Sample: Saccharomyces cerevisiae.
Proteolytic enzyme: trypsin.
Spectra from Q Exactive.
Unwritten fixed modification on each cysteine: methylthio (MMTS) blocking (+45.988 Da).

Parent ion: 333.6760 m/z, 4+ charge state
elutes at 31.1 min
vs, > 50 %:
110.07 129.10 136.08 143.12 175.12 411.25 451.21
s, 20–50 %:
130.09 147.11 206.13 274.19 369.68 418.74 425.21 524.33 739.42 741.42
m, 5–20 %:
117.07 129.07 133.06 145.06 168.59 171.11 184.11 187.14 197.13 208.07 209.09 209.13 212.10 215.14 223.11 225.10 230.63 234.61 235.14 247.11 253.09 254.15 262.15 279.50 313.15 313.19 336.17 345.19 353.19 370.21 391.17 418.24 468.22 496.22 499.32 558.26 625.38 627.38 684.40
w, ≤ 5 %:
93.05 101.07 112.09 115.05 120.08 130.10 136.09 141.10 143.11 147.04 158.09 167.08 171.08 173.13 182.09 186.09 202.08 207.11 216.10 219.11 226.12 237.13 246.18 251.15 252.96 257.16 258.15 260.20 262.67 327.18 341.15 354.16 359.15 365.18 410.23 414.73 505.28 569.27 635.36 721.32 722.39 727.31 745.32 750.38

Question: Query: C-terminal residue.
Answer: Arginine (R).

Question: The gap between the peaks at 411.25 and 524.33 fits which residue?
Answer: The gap is 113.08, which matches leucine or isoleucine (L/I), residue mass 113.08.

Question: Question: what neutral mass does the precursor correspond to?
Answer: Computed: 1330.675 Da. Method: (m/z − 1.00728) × 4.

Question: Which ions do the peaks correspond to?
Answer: 175.12 (y1 +R); 274.19 (y2 +V); 411.25 (y3 +H); 206.13 (y3++); 524.33 (y4 +L); 262.67 (y4++); 625.38 (y5 +T); 313.19 (y5++); 209.13 (y5+++); 739.42 (y6 +N); 370.21 (y6++); 418.74 (y7++ +P); 279.50 (y7+++); 359.15 (b3 +DKD); 496.22 (b4 +H); 354.16 (b6++ +PN); 158.09 (y1-NH3); 257.16 (y2-NH3); 722.39 (y6-NH3); 410.23 (y7-NH3++); 226.12 (b2-H2O); 341.15 (b3-H2O); 171.08 (b3-H2O++); 468.22 (a4); 313.15 (int. PNT); 110.07 (immonium H); 112.09 (immonium R-NH3)

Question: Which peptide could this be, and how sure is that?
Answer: DKDHPNTLHVR, probability 99%

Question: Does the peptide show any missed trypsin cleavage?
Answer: After K2; 1 in total.

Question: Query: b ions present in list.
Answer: b3, b4 and b6.